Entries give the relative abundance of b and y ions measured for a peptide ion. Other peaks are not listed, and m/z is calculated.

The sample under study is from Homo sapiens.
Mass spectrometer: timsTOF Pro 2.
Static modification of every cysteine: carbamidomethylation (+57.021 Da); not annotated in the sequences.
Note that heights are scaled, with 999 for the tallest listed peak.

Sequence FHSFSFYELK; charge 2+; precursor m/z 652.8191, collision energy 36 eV
m/z:260.197 | relInt:811 | ann:y(2)
m/z:285.135 | relInt:954 | ann:b(2)
m/z:372.167 | relInt:999 | ann:b(3)
m/z:389.239 | relInt:753 | ann:y(3)
m/z:699.371 | relInt:636 | ann:y(5)
m/z:786.403 | relInt:454 | ann:y(6)
m/z:916.399 | relInt:376 | ann:b(7)
m/z:933.472 | relInt:772 | ann:y(7)
m/z:1020.504 | relInt:441 | ann:y(8)
m/z:1045.441 | relInt:409 | ann:b(8)
m/z:1157.563 | relInt:305 | ann:y(9)

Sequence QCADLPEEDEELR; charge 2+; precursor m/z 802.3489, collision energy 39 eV
m/z:417.246 | relInt:632 | ann:y(3)
m/z:475.161 | relInt:612 | ann:b(4)
m/z:546.288 | relInt:896 | ann:y(4)
m/z:588.245 | relInt:567 | ann:b(5)
m/z:661.315 | relInt:432 | ann:y(5)
m/z:790.358 | relInt:999 | ann:y(6)
m/z:919.400 | relInt:303 | ann:y(7)
m/z:1016.453 | relInt:748 | ann:y(8)
m/z:1129.537 | relInt:161 | ann:y(9)
m/z:1244.564 | relInt:516 | ann:y(10)
m/z:1315.601 | relInt:232 | ann:y(11)

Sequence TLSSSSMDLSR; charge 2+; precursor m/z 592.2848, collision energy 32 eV
m/z:215.139 | relInt:213 | ann:b(2)
m/z:375.235 | relInt:174 | ann:y(3)
m/z:490.262 | relInt:405 | ann:y(4)
m/z:621.302 | relInt:156 | ann:y(5)
m/z:708.334 | relInt:531 | ann:y(6)
m/z:795.367 | relInt:191 | ann:y(7)
m/z:882.399 | relInt:391 | ann:y(8)
m/z:969.431 | relInt:999 | ann:y(9)

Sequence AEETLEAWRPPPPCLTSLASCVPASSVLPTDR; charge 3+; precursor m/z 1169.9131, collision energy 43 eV
m/z:330.130 | relInt:999 | ann:b(3)
m/z:488.246 | relInt:523 | ann:y(4)
m/z:744.341 | relInt:353 | ann:b(7)
m/z:874.463 | relInt:272 | ann:y(8)
m/z:1042.553 | relInt:630 | ann:y(10)
m/z:1086.521 | relInt:262 | ann:b(9)
m/z:1184.059 | relInt:347 | ann:b(21)^2
m/z:1233.593 | relInt:369 | ann:b(22)^2
m/z:1289.659 | relInt:139 | ann:y(24)^2

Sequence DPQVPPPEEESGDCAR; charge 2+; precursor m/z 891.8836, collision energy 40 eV
m/z:341.146 | relInt:698 | ann:b(3)
m/z:406.187 | relInt:584 | ann:y(3)
m/z:440.214 | relInt:999 | ann:b(4)
m/z:537.267 | relInt:283 | ann:b(5)
m/z:665.267 | relInt:484 | ann:y(6)
m/z:1149.448 | relInt:490 | ann:y(10)
m/z:1246.500 | relInt:339 | ann:y(11)
m/z:1343.553 | relInt:434 | ann:y(12)

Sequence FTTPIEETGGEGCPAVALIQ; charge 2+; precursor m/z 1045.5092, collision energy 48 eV
m/z:260.160 | relInt:542 | ann:y(2)
m/z:350.171 | relInt:999 | ann:b(3)
m/z:373.245 | relInt:322 | ann:y(3)
m/z:444.282 | relInt:751 | ann:y(4)
m/z:560.308 | relInt:220 | ann:b(5)
m/z:689.350 | relInt:491 | ann:b(6)
m/z:711.440 | relInt:672 | ann:y(7)
m/z:818.393 | relInt:451 | ann:b(7)
m/z:919.441 | relInt:395 | ann:b(8)
m/z:928.492 | relInt:51 | ann:y(9)
m/z:976.462 | relInt:491 | ann:b(9)
m/z:1162.526 | relInt:277 | ann:b(11)
m/z:1219.548 | relInt:220 | ann:b(12)
m/z:1379.578 | relInt:260 | ann:b(13)
m/z:1530.710 | relInt:333 | ann:y(15)

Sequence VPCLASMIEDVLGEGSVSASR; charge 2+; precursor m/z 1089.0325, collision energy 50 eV
m/z:357.159 | relInt:999 | ann:b(3)
m/z:420.220 | relInt:403 | ann:y(4)
m/z:470.243 | relInt:337 | ann:b(4)
m/z:519.289 | relInt:267 | ann:y(5)
m/z:541.280 | relInt:359 | ann:b(5)
m/z:628.312 | relInt:644 | ann:b(6)
m/z:663.342 | relInt:740 | ann:y(7)
m/z:759.353 | relInt:315 | ann:b(7)
m/z:792.385 | relInt:294 | ann:y(8)
m/z:849.406 | relInt:311 | ann:y(9)
m/z:962.490 | relInt:473 | ann:y(10)
m/z:1305.628 | relInt:337 | ann:y(13)
m/z:1328.659 | relInt:267 | ann:b(12)

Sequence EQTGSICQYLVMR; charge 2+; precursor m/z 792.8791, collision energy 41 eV
m/z:258.108 | relInt:689 | ann:b(2)
m/z:359.156 | relInt:757 | ann:b(3)
m/z:405.228 | relInt:689 | ann:y(3)
m/z:416.178 | relInt:179 | ann:b(4)
m/z:518.312 | relInt:553 | ann:y(4)
m/z:616.294 | relInt:509 | ann:b(6)
m/z:681.375 | relInt:999 | ann:y(5)
m/z:809.434 | relInt:567 | ann:y(6)
m/z:969.464 | relInt:344 | ann:y(7)
m/z:1082.549 | relInt:388 | ann:y(8)
m/z:1169.581 | relInt:116 | ann:y(9)
m/z:1226.602 | relInt:291 | ann:y(10)
m/z:1327.650 | relInt:286 | ann:y(11)

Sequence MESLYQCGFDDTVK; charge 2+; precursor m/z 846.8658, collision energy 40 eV
m/z:246.181 | relInt:619 | ann:y(2)
m/z:261.090 | relInt:314 | ann:b(2)
m/z:348.122 | relInt:850 | ann:b(3)
m/z:461.206 | relInt:958 | ann:b(4)
m/z:462.256 | relInt:974 | ann:y(4)
m/z:577.283 | relInt:710 | ann:y(5)
m/z:724.351 | relInt:784 | ann:y(6)
m/z:752.328 | relInt:660 | ann:b(6)
m/z:781.373 | relInt:999 | ann:y(7)
m/z:941.403 | relInt:454 | ann:y(8)
m/z:1069.462 | relInt:405 | ann:y(9)
m/z:1232.525 | relInt:834 | ann:y(10)
m/z:1345.609 | relInt:595 | ann:y(11)

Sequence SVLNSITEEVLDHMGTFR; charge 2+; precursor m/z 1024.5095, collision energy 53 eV
m/z:300.192 | relInt:581 | ann:b(3)
m/z:414.235 | relInt:333 | ann:b(4)
m/z:423.235 | relInt:298 | ann:y(3)
m/z:480.257 | relInt:227 | ann:y(4)
m/z:501.267 | relInt:850 | ann:b(5)
m/z:611.297 | relInt:549 | ann:y(5)
m/z:614.351 | relInt:330 | ann:b(6)
m/z:715.398 | relInt:404 | ann:b(7)
m/z:748.356 | relInt:953 | ann:y(6)
m/z:844.441 | relInt:393 | ann:b(8)
m/z:863.383 | relInt:687 | ann:y(7)
m/z:973.484 | relInt:326 | ann:b(9)
m/z:976.467 | relInt:999 | ann:y(8)
m/z:1072.552 | relInt:170 | ann:b(10)
m/z:1075.535 | relInt:344 | ann:y(9)
m/z:1204.578 | relInt:110 | ann:y(10)
m/z:1333.620 | relInt:202 | ann:y(11)
m/z:1434.668 | relInt:273 | ann:y(12)
m/z:1437.722 | relInt:198 | ann:b(13)
m/z:1547.752 | relInt:273 | ann:y(13)
m/z:1634.784 | relInt:298 | ann:y(14)

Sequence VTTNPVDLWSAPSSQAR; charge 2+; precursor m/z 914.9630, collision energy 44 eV
m/z:302.171 | relInt:372 | ann:b(3)
m/z:374.215 | relInt:305 | ann:y(3)
m/z:416.214 | relInt:515 | ann:b(4)
m/z:461.247 | relInt:345 | ann:y(4)
m/z:513.267 | relInt:396 | ann:b(5)
m/z:548.279 | relInt:356 | ann:y(5)
m/z:612.335 | relInt:471 | ann:b(6)
m/z:645.331 | relInt:789 | ann:y(6)
m/z:716.369 | relInt:647 | ann:y(7)
m/z:727.362 | relInt:376 | ann:b(7)
m/z:803.401 | relInt:819 | ann:y(8)
m/z:840.446 | relInt:240 | ann:b(8)
m/z:989.480 | relInt:999 | ann:y(9)
m/z:1102.564 | relInt:325 | ann:y(10)
m/z:1184.595 | relInt:169 | ann:b(11)
m/z:1217.591 | relInt:284 | ann:y(11)
m/z:1316.659 | relInt:437 | ann:y(12)
m/z:1413.712 | relInt:203 | ann:y(13)
m/z:1527.755 | relInt:240 | ann:y(14)

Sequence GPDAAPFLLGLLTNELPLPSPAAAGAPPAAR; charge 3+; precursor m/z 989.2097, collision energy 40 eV
m/z:412.183 | relInt:357 | ann:b(5)
m/z:511.299 | relInt:999 | ann:y(5)
m/z:567.307 | relInt:369 | ann:y(13)^2
m/z:582.336 | relInt:277 | ann:y(6)
m/z:639.357 | relInt:867 | ann:y(7)
m/z:656.304 | relInt:217 | ann:b(7)
m/z:672.375 | relInt:481 | ann:y(15)^2
m/z:710.394 | relInt:209 | ann:y(8)
m/z:769.388 | relInt:498 | ann:b(8)
m/z:781.432 | relInt:237 | ann:y(9)
m/z:852.469 | relInt:453 | ann:y(10)
m/z:882.472 | relInt:229 | ann:b(9)
m/z:900.984 | relInt:554 | ann:y(19)^2
m/z:949.521 | relInt:225 | ann:y(11)
m/z:957.526 | relInt:337 | ann:y(20)^2
m/z:1133.606 | relInt:112 | ann:y(13)
m/z:1246.690 | relInt:40 | ann:y(14)

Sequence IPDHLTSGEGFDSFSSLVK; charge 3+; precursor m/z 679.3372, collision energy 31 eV
m/z:441.732 | relInt:999 | ann:y(8)^2
m/z:446.297 | relInt:724 | ann:y(4)
m/z:463.230 | relInt:298 | ann:b(4)
m/z:475.733 | relInt:616 | ann:b(9)^2
m/z:504.243 | relInt:521 | ann:b(10)^2
m/z:533.329 | relInt:388 | ann:y(5)
m/z:543.777 | relInt:786 | ann:y(10)^2
m/z:577.777 | relInt:544 | ann:b(11)^2
m/z:635.291 | relInt:635 | ann:b(12)^2
m/z:677.362 | relInt:336 | ann:b(6)
m/z:680.398 | relInt:346 | ann:y(6)
m/z:767.430 | relInt:327 | ann:y(7)
m/z:787.391 | relInt:796 | ann:y(15)^2
m/z:821.415 | relInt:298 | ann:b(8)
m/z:855.920 | relInt:606 | ann:y(16)^2
m/z:882.457 | relInt:218 | ann:y(8)
m/z:950.458 | relInt:336 | ann:b(9)
m/z:961.960 | relInt:289 | ann:y(18)^2
m/z:1007.479 | relInt:379 | ann:b(10)
m/z:1029.525 | relInt:279 | ann:y(9)
m/z:1086.547 | relInt:450 | ann:y(10)
m/z:1154.548 | relInt:360 | ann:b(11)
m/z:1215.589 | relInt:218 | ann:y(11)
m/z:1269.575 | relInt:104 | ann:b(12)
m/z:1272.611 | relInt:436 | ann:y(12)
m/z:1359.643 | relInt:208 | ann:y(13)

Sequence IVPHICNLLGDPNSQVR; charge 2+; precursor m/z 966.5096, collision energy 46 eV
m/z:402.246 | relInt:598 | ann:y(3)
m/z:560.355 | relInt:569 | ann:b(5)
m/z:700.374 | relInt:999 | ann:y(6)
m/z:815.401 | relInt:343 | ann:y(7)
m/z:872.422 | relInt:767 | ann:y(8)
m/z:985.506 | relInt:337 | ann:y(9)
m/z:1212.633 | relInt:320 | ann:y(11)
m/z:1232.646 | relInt:418 | ann:b(11)
m/z:1372.664 | relInt:436 | ann:y(12)
m/z:1485.748 | relInt:418 | ann:y(13)